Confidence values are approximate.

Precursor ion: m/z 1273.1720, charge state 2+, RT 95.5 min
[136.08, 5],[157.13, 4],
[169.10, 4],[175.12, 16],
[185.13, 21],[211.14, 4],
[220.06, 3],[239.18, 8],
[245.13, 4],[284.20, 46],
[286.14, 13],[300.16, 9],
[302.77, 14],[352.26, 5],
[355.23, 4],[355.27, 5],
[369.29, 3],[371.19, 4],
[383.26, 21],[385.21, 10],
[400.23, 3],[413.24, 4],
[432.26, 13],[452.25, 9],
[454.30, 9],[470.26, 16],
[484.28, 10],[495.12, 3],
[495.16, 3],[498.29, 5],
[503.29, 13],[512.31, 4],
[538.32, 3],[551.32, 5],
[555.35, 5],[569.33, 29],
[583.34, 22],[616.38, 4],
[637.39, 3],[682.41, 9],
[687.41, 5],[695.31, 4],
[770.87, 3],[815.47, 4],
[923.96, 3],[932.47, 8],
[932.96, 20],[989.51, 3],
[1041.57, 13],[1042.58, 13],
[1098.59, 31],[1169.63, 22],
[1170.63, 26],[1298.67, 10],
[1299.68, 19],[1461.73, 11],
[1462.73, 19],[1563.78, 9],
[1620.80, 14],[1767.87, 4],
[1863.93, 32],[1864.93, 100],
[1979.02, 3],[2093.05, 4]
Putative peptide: ALVVADLPFGTYEAGPAQALESAVR (very high)
Modified residues: none | Elemental formula: C115H181N29O36 | Monoisotopic mass: 2544.3224 Da | Precursor mass error: +2.8 ppm | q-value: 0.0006 | Residues the ladder does not order: A1-L2, P8-T11, P16-E21, S22-V24
Peak identities:
[136.08, 5] = Imm-Y,[157.13, 4] = a2,
[169.10, 4] = PA internal,[175.12, 16] = y1,
[185.13, 21] = b2,[211.14, 4] = LP internal,
[220.06, 3] = unknown,[239.18, 8] = unknown,
[245.13, 4] = PF internal,[284.20, 46] = b3,
[286.14, 13] = VAD internal,[300.16, 9] = ADL internal,
[302.77, 14] = unknown,[352.26, 5] = unknown,
[355.23, 4] = unknown,[355.27, 5] = a4,
[369.29, 3] = unknown,[371.19, 4] = unknown,
[383.26, 21] = b4,[385.21, 10] = VVAD internal,
[400.23, 3] = unknown,[413.24, 4] = unknown,
[432.26, 13] = y4,[452.25, 9] = unknown,
[454.30, 9] = b5,[470.26, 16] = unknown,
[484.28, 10] = unknown,[495.12, 3] = unknown,
[495.16, 3] = unknown,[498.29, 5] = unknown,
[503.29, 13] = unknown,[512.31, 4] = unknown,
[538.32, 3] = unknown,[551.32, 5] = b6-H2O,
[555.35, 5] = unknown,[569.33, 29] = b6,
[583.34, 22] = unknown,[616.38, 4] = unknown,
[637.39, 3] = unknown,[682.41, 9] = b7,
[687.41, 5] = unknown,[695.31, 4] = PFGTYE internal,
[770.87, 3] = unknown,[815.47, 4] = unknown,
[923.96, 3] = unknown,[932.47, 8] = y18^2+,
[932.96, 20] = unknown,[989.51, 3] = unknown,
[1041.57, 13] = y10,[1042.58, 13] = y10 iso1,
[1098.59, 31] = y11,[1169.63, 22] = y12,
[1170.63, 26] = y12 iso1,[1298.67, 10] = y13,
[1299.68, 19] = unknown,[1461.73, 11] = y14,
[1462.73, 19] = y14 iso1,[1563.78, 9] = unknown,
[1620.80, 14] = unknown,[1767.87, 4] = unknown,
[1863.93, 32] = y18,[1864.93, 100] = unknown,
[1979.02, 3] = unknown,[2093.05, 4] = unknown

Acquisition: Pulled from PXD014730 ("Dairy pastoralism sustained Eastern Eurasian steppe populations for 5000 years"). Digest: trypsin. The instrument was Q Exactive.